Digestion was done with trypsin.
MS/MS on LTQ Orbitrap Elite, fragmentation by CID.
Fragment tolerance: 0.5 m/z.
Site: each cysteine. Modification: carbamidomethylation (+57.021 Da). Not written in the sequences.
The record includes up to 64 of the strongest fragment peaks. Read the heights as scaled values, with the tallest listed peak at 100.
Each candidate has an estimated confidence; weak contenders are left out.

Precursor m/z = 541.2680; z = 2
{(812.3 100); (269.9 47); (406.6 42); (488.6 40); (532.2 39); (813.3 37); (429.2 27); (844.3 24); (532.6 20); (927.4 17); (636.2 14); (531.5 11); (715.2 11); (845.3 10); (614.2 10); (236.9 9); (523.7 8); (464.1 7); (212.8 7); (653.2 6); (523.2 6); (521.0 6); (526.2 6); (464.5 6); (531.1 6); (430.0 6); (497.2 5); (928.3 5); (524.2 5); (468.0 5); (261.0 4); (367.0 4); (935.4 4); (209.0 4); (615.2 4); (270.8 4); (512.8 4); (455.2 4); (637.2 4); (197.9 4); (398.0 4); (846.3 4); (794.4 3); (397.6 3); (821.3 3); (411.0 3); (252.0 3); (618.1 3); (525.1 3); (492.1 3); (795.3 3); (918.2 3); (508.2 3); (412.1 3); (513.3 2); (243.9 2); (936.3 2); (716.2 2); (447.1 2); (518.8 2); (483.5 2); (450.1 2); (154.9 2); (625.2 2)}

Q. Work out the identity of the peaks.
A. [(429.2, "y4"), (614.2, "y6 +AN"), (715.2, "y7 +T"), (812.3, "y8 +P"), (406.6, "y8^2"), (927.4, "y9 +D"), (464.1, "y9^2"), (154.9, "b2 +GP"), (269.9, "b3 +D"), (367.0, "b4 +P"), (468.0, "b5 +T"), (653.2, "b7 +AN"), (821.3, "b9 +PA"), (935.4, "b10 +N"), (526.2, "y5-NH3"), (794.4, "y8-H2O"), (252.0, "b3-H2O"), (450.1, "b5-H2O"), (636.2, "b7-NH3"), (918.2, "b10-NH3"), (625.2, "a7"), (532.2, "prec-H2O^2"), (430.0, "y4 isotope"), (615.2, "y6 isotope"), (637.2, "b7-NH3 isotope"), (716.2, "y7 isotope"), (813.3, "y8 isotope"), (928.3, "y9 isotope"), (936.3, "b10 isotope")]

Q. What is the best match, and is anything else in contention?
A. GPDPTANPANK [secure, 99%]

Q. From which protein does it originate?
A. Branched chain amino acid ABC transporter substrate-binding protein (BA011_14875, A0A1B1CB12, Rhizobium leguminosarum), residues 271 to 281 (shared; other genes: 9).

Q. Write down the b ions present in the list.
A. b2, b3, b4, b5, b7, b9 and b10.

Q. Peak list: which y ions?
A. y4, y6, y7, y8 and y9.